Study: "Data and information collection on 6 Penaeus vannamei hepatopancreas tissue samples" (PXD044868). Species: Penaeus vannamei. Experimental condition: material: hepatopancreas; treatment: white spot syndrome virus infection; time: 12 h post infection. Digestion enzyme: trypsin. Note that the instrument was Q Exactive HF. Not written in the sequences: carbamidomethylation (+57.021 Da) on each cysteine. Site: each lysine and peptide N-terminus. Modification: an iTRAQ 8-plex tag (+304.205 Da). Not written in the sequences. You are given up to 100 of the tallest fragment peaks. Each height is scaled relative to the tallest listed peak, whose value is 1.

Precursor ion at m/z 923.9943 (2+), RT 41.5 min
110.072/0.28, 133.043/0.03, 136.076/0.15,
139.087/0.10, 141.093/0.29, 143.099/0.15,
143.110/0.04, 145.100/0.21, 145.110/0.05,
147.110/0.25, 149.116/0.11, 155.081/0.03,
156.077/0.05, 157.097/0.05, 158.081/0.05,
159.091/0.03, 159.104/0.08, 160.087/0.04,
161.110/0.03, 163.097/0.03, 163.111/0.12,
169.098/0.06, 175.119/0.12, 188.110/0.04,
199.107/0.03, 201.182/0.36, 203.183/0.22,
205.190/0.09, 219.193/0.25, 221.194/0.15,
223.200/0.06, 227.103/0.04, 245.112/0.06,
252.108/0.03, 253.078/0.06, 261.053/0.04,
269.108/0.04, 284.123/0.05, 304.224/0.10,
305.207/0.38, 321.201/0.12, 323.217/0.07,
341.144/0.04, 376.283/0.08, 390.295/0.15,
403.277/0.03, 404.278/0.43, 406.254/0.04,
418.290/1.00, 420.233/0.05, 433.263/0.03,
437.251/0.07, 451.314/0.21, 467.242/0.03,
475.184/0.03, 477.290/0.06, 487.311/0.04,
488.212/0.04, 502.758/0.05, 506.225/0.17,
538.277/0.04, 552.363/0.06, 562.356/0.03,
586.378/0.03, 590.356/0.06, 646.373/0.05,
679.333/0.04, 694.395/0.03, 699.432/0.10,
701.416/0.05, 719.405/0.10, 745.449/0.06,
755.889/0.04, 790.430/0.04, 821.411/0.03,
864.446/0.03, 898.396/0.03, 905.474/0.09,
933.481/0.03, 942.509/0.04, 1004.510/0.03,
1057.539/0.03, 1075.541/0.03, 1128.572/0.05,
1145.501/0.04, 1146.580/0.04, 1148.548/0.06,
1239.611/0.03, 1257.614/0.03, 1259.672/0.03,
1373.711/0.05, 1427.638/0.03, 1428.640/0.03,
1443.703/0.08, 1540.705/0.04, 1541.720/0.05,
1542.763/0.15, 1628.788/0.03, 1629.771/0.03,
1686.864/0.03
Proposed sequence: VWEADQDFTK [very high]
Modified residues: only the fixed ones | Elemental formula: C70[13C]14H127N19[15N]2O25 | Theoretical neutral mass: 1845.9722 Da | Precursor error: +1.0 ppm | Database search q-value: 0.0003 | Protein match: Contactin (C7M84_024078, A0A3R7PU86) | Position in protein: 716-725 | Species: Penaeus vannamei | Measured neutral mass: 1845.974 Da
Annotated peaks: 404.278 b1, 451.314 y1, 699.432 y3, 719.405 b3, 905.474 b5, 376.283 a1, 1443.703 y9, 1148.548 b7, 552.363 y2, 590.356 b2, 1128.572 y7, 790.430 b4, 942.509 y5, 159.091 imm(W), 1257.614 y8, 562.356 a2, 1239.611 y8-H2O, 1057.539 y6